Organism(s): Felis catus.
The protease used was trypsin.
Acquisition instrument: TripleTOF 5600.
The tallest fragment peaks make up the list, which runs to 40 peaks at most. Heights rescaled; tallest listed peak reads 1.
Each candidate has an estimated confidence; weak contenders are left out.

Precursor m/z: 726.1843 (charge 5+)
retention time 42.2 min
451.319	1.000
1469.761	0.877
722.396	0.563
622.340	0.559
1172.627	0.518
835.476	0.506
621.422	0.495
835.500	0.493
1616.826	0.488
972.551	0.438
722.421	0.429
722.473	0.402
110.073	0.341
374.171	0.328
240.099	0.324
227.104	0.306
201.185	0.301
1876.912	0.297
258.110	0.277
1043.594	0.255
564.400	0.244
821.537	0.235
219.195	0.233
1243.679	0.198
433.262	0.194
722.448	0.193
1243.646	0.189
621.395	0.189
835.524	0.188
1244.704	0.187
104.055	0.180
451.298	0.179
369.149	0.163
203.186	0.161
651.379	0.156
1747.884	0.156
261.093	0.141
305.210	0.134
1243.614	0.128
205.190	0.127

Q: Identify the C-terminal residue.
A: K (lysine).

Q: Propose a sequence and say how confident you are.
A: (itraq8)-QFAAIHAEAPEFMEMSVEQEILVTGIK(itraq8) 99%

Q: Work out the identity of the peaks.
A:
  451.319 y1
  1469.761 b11
  622.340 b9^2
  1172.627 b8
  621.422 y3
  835.500 b5
  1616.826 b12
  972.551 b6
  722.421 b4
  722.473 y4
  110.073 immonium H
  374.171 int PEF
  240.099 int EQ-H2O
  227.104 int PE
  1876.912 b14
  258.110 int EQ
  1043.594 b7
  564.400 y2
  821.537 y5
  1243.679 b9
  104.055 immonium M
  651.379 b3
  1747.884 b13
  305.210 intact tag